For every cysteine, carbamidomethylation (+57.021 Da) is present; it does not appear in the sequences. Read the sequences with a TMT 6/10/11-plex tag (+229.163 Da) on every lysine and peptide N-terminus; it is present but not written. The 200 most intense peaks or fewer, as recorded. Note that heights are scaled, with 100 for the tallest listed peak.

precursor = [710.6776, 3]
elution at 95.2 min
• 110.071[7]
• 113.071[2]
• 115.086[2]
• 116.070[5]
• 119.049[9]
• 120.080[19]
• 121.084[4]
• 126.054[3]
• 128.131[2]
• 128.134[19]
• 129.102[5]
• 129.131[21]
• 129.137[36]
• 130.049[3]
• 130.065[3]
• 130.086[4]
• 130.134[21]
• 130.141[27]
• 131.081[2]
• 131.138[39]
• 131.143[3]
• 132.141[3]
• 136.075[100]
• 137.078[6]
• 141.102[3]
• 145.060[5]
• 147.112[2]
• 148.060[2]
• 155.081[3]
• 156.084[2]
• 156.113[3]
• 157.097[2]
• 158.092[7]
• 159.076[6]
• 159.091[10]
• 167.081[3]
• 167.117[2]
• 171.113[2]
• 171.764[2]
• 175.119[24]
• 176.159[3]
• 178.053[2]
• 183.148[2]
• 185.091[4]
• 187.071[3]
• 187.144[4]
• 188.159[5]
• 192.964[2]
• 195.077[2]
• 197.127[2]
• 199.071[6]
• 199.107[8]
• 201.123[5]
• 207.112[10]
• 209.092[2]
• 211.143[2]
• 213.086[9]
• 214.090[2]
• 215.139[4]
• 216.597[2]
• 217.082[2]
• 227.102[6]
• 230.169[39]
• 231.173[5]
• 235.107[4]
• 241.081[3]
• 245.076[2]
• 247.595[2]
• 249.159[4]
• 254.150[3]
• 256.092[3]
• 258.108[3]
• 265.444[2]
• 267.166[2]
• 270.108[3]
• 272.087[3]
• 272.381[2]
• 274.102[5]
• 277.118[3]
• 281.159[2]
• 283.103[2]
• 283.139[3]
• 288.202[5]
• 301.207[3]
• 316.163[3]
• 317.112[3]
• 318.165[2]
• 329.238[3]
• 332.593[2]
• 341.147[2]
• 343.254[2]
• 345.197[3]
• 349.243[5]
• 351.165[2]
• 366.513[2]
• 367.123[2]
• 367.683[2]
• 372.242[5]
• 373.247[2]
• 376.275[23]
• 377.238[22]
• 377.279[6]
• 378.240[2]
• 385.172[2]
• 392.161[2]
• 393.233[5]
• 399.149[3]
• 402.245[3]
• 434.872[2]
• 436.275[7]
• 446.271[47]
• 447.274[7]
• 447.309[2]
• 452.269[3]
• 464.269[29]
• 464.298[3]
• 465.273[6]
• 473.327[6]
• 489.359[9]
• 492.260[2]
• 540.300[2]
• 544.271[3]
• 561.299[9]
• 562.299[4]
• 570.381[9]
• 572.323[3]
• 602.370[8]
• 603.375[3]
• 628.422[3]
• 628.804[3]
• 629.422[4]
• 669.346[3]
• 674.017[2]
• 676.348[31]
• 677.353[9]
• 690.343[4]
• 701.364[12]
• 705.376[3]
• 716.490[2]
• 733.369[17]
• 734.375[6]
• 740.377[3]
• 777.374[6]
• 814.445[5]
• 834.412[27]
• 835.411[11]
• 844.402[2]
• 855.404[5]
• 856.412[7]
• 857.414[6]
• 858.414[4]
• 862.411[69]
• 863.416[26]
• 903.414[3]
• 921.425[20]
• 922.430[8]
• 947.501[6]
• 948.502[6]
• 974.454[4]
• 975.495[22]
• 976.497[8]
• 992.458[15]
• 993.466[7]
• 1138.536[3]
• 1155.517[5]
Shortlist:
1. FSPDGELYASGSEDGTLR | high
Chemical formula: C89[13C]4H141N22[15N]O34
Mass error: -0.3 ppm
Bonds covered: 14 of 17
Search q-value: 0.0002
Source protein: Serine-threonine kinase receptor-associated protein (STRAP, Q9Y3F4)
Protein positions: 273-290
Species: Homo sapiens
Fragment ions:
mz,ion
175.119,y1
288.202,y2
446.271,y4
561.299,y5
690.343,y6
777.374,y7
921.425,y9
992.458,y10
1155.517,y11
377.238,b1
464.269,b2
676.348,b4
733.369,b5
862.411,b6
975.495,b7
158.092,y1-NH3
544.271,y5-NH3
903.414,y9-H2O
974.454,y10-H2O
844.402,b6-H2O
349.243,a1
436.275,a2
705.376,a5
834.412,a6
947.501,a7
131.081,int AS-CO
145.060,int SG
157.097,int SP-CO
159.076,int AS
167.081,int SP-H2O
185.091,int SP
187.071,int GE
187.144,int TL-CO
197.127,int TL-H2O
199.071,int SE-H2O
207.112,int YA-CO
213.086,int PD
215.139,int TL
217.082,int SE
235.107,int YA
245.076,int ED
256.092,int GSE-H2O
270.108,int PDG
274.102,int GSE
399.149,int PDGE
120.080,Imm-F
136.075,Imm-Y
230.169,whole tag
128.131,reporter ion
128.134,reporter ion
129.131,reporter ion
129.137,reporter ion
130.134,reporter ion
130.141,reporter ion
131.138,reporter ion
131.143,reporter ion
121.084,Imm-F isotope
132.141,reporter ion isotope
137.078,Imm-Y isotope
214.090,int PD isotope
231.173,whole tag isotope
378.240,b1 isotope
447.274,y4 isotope
465.273,b2 isotope
562.299,y5 isotope
677.353,b4 isotope
734.375,b5 isotope
835.411,a6 isotope
863.416,b6 isotope
922.430,y9 isotope
948.502,a7 isotope
976.497,b7 isotope
993.466,y10 isotope

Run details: The biological material was derived from Homo sapiens. Experimental condition: strain: KKU-100; material: biliary tract cancer cells; extract: whole proteome. Digest: trypsin. Instrument | Q Exactive.